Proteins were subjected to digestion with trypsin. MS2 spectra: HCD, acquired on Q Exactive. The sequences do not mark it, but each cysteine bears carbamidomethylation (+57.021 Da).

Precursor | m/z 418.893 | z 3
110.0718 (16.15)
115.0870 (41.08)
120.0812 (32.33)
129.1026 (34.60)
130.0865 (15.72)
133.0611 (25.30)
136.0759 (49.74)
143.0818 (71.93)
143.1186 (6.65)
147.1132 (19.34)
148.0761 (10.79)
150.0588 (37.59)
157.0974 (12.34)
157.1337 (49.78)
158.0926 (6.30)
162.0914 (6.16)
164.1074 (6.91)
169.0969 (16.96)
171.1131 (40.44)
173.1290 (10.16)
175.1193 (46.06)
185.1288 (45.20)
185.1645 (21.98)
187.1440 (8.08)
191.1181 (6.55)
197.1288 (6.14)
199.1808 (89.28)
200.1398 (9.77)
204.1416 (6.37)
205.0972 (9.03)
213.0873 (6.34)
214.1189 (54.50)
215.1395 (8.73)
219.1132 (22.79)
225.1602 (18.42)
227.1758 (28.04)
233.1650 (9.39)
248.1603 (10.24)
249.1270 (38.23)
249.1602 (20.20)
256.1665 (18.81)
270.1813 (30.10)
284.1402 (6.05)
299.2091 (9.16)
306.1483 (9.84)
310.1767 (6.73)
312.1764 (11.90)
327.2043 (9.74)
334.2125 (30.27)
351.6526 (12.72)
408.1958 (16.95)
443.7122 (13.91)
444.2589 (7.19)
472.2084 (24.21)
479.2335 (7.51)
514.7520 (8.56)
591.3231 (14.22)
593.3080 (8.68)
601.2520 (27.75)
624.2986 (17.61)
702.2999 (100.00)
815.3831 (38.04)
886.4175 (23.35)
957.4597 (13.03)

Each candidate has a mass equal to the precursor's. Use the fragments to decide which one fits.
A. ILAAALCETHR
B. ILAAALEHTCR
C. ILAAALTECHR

C, namely ILAAALTECHR. b and y ions matched in the spectrum: 12 for A, 11 for B and 14 for C.

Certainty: very strong, 99%
Ions assigned:
175.1193  y1 +R
312.1764  y2 +H
472.2084  y3 +C
601.2520  y4 +E
702.2999  y5 +T
351.6526  y5 2+
815.3831  y6 +L
408.1958  y6 2+
886.4175  y7 +A
443.7122  y7 2+
957.4597  y8 +A
479.2335  y8 2+
514.7520  y9 2+ +A
227.1758  b2 +IL
158.0926  y1-NH3
199.1808  a2
214.1189  int AAA
256.1665  int LAA
327.2043  int LAAA
110.0718  imm H